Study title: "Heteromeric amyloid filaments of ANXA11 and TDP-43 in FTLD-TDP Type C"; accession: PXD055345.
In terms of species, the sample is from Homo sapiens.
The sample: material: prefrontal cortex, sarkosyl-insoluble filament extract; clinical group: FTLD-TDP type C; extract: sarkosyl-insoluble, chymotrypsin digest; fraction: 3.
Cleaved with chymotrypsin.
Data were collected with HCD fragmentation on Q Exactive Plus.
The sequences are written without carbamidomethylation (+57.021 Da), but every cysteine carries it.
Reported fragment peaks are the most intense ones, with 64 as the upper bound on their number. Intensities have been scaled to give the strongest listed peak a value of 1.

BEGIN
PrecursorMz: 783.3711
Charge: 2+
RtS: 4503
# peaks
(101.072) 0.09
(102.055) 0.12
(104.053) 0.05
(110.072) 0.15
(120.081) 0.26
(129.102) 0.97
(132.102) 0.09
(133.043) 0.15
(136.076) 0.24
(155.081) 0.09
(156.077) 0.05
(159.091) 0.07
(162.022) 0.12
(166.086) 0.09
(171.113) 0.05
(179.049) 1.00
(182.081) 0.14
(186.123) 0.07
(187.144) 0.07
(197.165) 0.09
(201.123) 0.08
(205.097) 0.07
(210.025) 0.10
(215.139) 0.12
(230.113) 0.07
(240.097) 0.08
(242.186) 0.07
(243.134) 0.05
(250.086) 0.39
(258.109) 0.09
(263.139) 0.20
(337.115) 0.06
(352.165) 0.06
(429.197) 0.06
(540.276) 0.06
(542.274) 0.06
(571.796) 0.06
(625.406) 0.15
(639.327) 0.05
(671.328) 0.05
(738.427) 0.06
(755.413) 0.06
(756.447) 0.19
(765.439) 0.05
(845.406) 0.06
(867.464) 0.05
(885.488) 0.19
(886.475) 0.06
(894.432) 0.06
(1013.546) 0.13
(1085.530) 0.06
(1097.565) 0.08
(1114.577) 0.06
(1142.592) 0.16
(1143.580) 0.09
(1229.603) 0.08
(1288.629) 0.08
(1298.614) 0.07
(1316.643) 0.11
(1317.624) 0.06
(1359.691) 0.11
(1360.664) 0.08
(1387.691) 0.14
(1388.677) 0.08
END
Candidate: EIRLLMEQESSAC (0.99)
Elemental formula: C63H108N18O24S2; Calculated monoisotopic mass: 1564.7225 Da; Precursor error: +3.3 ppm; Share of listed intensity explained: 43%; Bond coverage: 9 of 12; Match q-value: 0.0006; Protein match: Peroxisomal membrane protein 11B (PEX11B, O96011); Protein positions: 141-153; Neutral mass: 1564.728 Da; Residues whose order the peaks leave open: E1-I2, R3-L5
Peaks accounted for:
| m/z | ion |
|---|---|
| 101.072 | Imm-Q |
| 102.055 | a1 |
| 104.053 | Imm-M |
| 133.043 | Imm-C(cam) |
| 179.049 | y1 |
| 215.139 | a2 |
| 243.134 | b2 |
| 250.086 | y2 |
| 337.115 | y3 |
| 571.796 | b9^2 |
| 625.406 | b5 |
| 738.427 | b6-H2O |
| 756.447 | b6 |
| 867.464 | b7-H2O |
| 885.488 | b7 |
| 1013.546 | b8 |
| 1142.592 | b9 |
| 1229.603 | b10 |
| 1316.643 | b11 |
| 1359.691 | a12 |
| 1387.691 | b12 |